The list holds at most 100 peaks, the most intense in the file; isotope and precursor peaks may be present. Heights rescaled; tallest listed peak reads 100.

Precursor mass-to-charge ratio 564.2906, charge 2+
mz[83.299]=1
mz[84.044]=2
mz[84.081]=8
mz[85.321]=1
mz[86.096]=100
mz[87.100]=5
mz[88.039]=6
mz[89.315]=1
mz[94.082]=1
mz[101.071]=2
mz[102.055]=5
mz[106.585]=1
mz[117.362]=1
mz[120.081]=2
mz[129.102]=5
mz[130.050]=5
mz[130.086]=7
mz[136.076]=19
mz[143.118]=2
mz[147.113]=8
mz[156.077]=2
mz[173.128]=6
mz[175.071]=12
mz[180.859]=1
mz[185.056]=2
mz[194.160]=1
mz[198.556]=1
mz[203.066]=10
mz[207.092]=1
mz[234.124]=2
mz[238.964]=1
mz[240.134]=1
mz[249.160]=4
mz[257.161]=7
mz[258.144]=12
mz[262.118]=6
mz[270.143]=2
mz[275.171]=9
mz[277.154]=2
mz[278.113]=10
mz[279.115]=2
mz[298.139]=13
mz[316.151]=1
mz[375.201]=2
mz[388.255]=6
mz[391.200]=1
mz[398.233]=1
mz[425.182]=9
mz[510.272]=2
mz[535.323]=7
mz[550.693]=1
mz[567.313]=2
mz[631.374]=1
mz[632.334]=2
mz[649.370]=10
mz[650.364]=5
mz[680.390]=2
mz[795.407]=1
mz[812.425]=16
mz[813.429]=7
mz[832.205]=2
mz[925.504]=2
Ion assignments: imm Q-NH3 (84.044), imm K-NH3 (84.081), imm L/I (86.096), imm L/I isotope (87.100), a1 (88.039), imm Q (101.071), imm F (120.081), y1-H2O (129.102), y1-NH3 (130.086), imm Y (136.076), y1 (147.113), a2 (175.071), b2-H2O (185.056), b2 (203.066), NF-CO internal (234.124), LY-CO internal (249.160), y2-H2O (257.161), y2-NH3 (258.144), NF internal (262.118), y2 (275.171), LY internal (277.154), YN internal (278.113), YN internal isotope (279.115), b3-H2O (298.139), b3 (316.151), NFI internal (375.201), y3 (388.255), LYN internal (391.200), YNF internal (425.182), y4 (535.323), y5-NH3 (632.334), y5 (649.370), y5 isotope (650.364), y6-NH3 (795.407), y6 (812.425), y6 isotope (813.429), y7 (925.504)
Shortlist:
1) DSLYNFIQK 0.99
Modified residues: none
Formula: C52H78N12O16
Monoisotopic mass: 1126.5659 Da
Share of listed intensity explained: 88%
Cleavages seen: 7 of 8
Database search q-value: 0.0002

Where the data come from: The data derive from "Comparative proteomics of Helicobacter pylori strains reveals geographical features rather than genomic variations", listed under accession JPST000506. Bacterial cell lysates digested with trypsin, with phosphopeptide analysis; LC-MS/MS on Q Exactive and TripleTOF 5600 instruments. Sample details: organism: Helicobacter pylori. The protease used was trypsin.